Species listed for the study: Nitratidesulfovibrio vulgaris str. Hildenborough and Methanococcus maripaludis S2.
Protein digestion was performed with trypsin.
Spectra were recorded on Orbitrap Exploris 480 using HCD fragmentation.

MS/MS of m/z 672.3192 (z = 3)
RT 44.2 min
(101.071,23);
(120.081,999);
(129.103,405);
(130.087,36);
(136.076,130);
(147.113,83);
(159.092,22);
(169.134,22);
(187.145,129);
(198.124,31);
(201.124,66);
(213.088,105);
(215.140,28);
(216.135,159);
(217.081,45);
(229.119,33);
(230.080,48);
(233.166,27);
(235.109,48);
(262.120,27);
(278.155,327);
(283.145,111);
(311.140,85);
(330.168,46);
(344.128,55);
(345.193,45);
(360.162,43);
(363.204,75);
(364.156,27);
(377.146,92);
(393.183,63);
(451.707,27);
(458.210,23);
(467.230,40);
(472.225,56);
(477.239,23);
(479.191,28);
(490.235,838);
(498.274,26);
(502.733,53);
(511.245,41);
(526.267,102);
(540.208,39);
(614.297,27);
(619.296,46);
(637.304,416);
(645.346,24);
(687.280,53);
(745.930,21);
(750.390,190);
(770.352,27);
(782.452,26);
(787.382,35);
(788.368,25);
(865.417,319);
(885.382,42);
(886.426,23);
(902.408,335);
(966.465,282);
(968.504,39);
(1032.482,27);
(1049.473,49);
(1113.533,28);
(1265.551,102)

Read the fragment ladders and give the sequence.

The precursor m/z of 672.3192 at charge 3+ translates to a neutral mass of 2013.936 Da.

y series from the C-terminal end, starting value H2O + H+ (19.018):
y1 147.113: +128.095 = K
y2 278.155: +131.042 = M
y3 393.183: +115.028 = D
y4 490.235: +97.052 = P
y5 637.304: +147.069 = F
y6 750.390: +113.086 = L/I
y7 865.417: +115.027 = D
y8 966.465: +101.048 = T
y9 1113.533: +147.068 = F
Step from the last y ion to MH+: 901.41 = a gap, left open

The b ladder begins at 1.007 (a proton) and is read from the N-terminus:
b2 216.135: +215.128 = possibly K + S
b3 363.204: +147.069 = F
b4 526.267: +163.063 = Y
b6 787.382: +261.115 = possibly F + N
b7 902.408: +115.026 = D
b8 1049.473: +147.065 = F
b10 1265.551: +216.078 = possibly C + L/I, or D + T, or E + S

Putting the steps together: <215.128>FY<261.115>DFTDLFPDMK. This is not a full sequence. Read L as L or I.

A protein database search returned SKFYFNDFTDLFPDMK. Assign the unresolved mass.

215.128: SK, 215.127 by calculation
261.115: FN, 261.111 by calculation
Peptide mass: 2013.918 Da (calculated).

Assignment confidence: very strong, 99%
Labelled peaks:
120.081	imm. F
490.235	y4
637.304	y5
129.103	y1-H2O
902.408	b7
278.155	y2
865.417	y7
966.465	y8
750.390	y6
216.135	b2
136.076	imm. Y
283.145	int(FY-CO)
213.088	int(PD)
526.267	b4
1265.551	b10
377.146	int(FND)
311.140	int(FY)
147.113	y1
363.204	b3
201.124	int(DL-CO)
393.183	y3
472.225	y4-H2O
344.128	int(PDM)
1049.473	b8
230.080	int(ND)
330.168	int(TDL)
619.296	y5-H2O
217.081	int(TD)
345.193	b3-H2O
885.382	b7-NH3
540.208	int(YFND)
130.087	y1-NH3
787.382	b6
229.119	int(DL)
198.124	b2-H2O
1113.533	y9
770.352	b6-NH3
262.120	int(FN)
451.707	b7 2+
498.274	a4
458.210	int(FYF)
477.239	int(FTDL)